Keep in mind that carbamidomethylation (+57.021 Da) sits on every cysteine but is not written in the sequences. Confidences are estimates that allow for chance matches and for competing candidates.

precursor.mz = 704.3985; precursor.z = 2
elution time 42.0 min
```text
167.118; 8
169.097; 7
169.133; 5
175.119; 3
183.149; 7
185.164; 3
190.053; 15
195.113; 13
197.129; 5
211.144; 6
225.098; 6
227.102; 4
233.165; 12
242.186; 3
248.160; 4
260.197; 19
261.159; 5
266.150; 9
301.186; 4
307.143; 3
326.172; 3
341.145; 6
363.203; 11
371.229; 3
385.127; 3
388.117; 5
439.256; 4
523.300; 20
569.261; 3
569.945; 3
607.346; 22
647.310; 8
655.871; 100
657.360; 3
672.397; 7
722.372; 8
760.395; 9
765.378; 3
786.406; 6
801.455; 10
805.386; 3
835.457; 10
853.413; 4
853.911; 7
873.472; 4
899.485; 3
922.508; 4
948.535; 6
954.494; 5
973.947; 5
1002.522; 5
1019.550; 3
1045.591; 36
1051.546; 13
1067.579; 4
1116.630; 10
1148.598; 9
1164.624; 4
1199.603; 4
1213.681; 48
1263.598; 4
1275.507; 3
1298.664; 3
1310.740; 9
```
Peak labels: y2 +LK = 260.197, y5 +FAE = 607.346, y6 +D = 722.372, y7 +L = 835.457, y9 +PL = 1045.591, y9²⁺ = 523.300, y10 +A = 1116.630, y11 +P = 1213.681, y12 +P = 1310.740, y12²⁺ = 655.871, b2 +PP = 195.113, b4 +PA = 363.203, b8 = 801.455, b10 +FA = 1019.550, b11 +E = 1148.598, y2-H2O = 242.186, y3-H2O = 371.229, a2 = 167.118, internal PA = 169.097, internal PL-CO = 183.149, internal PL = 211.144, internal PPA = 266.150, internal PLLD = 439.256, internal PLLDFA = 657.360
Plausible peptides:
#1 PPPAPLLDFAELK (prob. 99%)
PTMs: none
Precursor error: +1.1 ppm
Backbone bonds with an ion: 9 of 12
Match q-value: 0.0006
Precursor neutral mass: 1406.782 Da
Termini: one end was not made by the enzyme

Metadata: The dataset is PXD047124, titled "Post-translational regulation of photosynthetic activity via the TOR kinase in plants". Sampled organism(s): Nicotiana benthamiana. Conditions of this sample: material: leaf; treatment: biotin labelling; extract: streptavidin enrichment of biotinylated proteins. Protein digestion was performed with trypsin. Tandem mass spectra were obtained on Q Exactive by means of HCD fragmentation.